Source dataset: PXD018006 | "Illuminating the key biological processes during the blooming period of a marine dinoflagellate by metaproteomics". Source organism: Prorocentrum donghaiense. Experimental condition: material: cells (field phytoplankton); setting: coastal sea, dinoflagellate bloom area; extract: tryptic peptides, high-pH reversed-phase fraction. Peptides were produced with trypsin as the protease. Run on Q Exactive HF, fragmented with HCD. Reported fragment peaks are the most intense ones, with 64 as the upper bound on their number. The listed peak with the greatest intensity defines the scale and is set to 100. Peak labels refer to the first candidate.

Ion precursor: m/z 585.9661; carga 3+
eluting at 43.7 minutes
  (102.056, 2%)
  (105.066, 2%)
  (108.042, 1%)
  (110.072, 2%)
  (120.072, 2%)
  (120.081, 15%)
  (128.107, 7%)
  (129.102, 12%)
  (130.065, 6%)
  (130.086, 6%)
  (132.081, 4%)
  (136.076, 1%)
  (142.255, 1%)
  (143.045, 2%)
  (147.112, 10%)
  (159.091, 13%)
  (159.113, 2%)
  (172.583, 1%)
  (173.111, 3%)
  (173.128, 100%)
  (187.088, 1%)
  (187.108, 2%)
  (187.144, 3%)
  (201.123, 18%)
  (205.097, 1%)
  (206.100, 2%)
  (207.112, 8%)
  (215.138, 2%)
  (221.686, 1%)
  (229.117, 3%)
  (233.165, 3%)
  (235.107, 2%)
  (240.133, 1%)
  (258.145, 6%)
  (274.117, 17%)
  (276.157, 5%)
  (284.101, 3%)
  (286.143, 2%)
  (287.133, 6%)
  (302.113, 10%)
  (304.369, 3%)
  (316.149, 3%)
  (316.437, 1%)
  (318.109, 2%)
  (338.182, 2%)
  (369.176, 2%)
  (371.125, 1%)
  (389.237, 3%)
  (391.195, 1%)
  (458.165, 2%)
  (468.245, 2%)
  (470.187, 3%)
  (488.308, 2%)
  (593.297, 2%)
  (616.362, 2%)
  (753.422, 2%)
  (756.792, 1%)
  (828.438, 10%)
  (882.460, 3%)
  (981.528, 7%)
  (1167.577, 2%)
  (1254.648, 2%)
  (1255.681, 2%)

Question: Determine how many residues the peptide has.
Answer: Length: 15 residues.

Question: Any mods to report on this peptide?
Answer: Negative.

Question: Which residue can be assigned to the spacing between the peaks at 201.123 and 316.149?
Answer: They sit 115.026 apart, and that matches aspartate (D) (residue mass 115.027).

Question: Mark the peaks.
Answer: y1+ +K (147.11), y2+ +E (276.16), y3+ +I (389.24), y5+ +NI (616.36), y6+ +H (753.42), y7+ +E (882.46), y8+ +V (981.53), y11+ +SSV (1254.65), b2+ +SI (201.12), b3+ +D (316.15), y1-H2O+ (129.10), y1-NH3+ (130.09), y2-H2O+ (258.15), y2-NH3++ (130.07), a2+ (173.13), int. SV-CO (159.11), int. SV (187.11), int. ID (229.12), int. WS (274.12), int. DW (302.11), E immonium (102.06), H immonium (110.07), W immonium (159.09)

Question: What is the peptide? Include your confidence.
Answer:
- SIDWSSVVEHNIIEK: confident